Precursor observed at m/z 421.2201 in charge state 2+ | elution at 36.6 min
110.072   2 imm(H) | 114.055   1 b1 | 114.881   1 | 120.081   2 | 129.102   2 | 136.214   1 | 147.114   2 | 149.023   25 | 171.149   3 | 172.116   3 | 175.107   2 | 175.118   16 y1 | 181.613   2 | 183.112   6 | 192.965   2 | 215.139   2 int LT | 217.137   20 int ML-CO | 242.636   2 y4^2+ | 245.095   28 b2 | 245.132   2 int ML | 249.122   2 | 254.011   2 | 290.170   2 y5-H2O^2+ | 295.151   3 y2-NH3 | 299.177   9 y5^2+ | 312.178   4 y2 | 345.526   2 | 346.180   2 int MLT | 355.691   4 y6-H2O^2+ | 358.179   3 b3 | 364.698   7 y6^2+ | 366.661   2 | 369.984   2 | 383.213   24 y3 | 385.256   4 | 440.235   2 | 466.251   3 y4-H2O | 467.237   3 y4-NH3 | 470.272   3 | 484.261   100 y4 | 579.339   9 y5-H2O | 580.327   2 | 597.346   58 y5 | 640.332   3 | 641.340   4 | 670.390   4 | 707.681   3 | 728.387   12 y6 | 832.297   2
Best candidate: [Acetyl]-AMLTAHR [99%]
Modifications: acetylation on the N-terminus
From protein: Sodium channel modifier 1 (SCNM1, Q9BWG6)
Position in protein: 57-63
Precursor neutral mass: 840.426 Da
Order taken from the database: none

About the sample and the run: Sample origin: Homo sapiens. Note that fragmentation was by HCD.